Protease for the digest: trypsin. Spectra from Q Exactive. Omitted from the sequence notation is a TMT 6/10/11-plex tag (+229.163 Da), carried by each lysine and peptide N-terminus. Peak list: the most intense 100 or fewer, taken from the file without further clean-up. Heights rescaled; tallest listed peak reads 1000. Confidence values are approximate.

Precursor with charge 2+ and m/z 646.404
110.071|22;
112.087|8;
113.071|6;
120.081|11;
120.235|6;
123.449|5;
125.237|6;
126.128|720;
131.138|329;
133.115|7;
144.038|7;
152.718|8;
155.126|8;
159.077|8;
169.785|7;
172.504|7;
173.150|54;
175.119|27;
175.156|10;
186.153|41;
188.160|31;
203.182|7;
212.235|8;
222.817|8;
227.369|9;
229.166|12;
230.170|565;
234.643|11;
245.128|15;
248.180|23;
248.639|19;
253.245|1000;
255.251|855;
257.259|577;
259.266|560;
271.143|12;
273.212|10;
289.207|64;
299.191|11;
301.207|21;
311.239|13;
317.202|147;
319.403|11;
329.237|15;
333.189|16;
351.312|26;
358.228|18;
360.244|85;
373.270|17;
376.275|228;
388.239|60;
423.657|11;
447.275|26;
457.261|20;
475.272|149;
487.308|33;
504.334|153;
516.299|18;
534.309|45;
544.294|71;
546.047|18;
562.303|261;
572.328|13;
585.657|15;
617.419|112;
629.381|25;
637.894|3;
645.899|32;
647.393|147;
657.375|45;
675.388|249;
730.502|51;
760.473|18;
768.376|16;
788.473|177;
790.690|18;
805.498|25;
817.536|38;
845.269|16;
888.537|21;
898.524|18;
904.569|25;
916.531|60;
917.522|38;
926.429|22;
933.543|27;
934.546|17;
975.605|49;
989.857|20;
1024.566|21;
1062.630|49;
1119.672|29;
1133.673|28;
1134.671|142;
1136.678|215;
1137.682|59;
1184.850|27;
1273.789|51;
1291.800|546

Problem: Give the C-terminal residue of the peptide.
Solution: K = lysine.

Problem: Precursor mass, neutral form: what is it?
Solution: The value is 1290.793 Da, the product of (m/z − 1.00728) and 2.

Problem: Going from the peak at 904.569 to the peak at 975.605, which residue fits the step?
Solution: Peak-to-peak difference 71.036; matches alanine (A), residue mass 71.037.

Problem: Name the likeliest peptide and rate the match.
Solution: SASSLLQK [0.99]

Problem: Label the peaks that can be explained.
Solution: 126.128 [reporter]; 131.138 [reporter]; 230.170 [intact tag]; 289.207 [a1]; 317.202 [b1]; 360.244 [a2]; 376.275 [y1]; 388.239 [b2]; 447.275 [a3]; 457.261 [b3-H2O]; 475.272 [b3]; 487.308 [y2-NH3]; 504.334 [y2]; 534.309 [a4]; 544.294 [b4-H2O]; 562.303 [b4]; 617.419 [y3]; 637.894 [precursor-NH3^2+]; 647.393 [a5]; 657.375 [b5-H2O]; 675.388 [b5]; 730.502 [y4]; 760.473 [a6]; 788.473 [b6]; 817.536 [y5]; 888.537 [a7]; 898.524 [b7-H2O]; 904.569 [y6]; 916.531 [b7]; 975.605 [y7]; 1291.800 [precursor]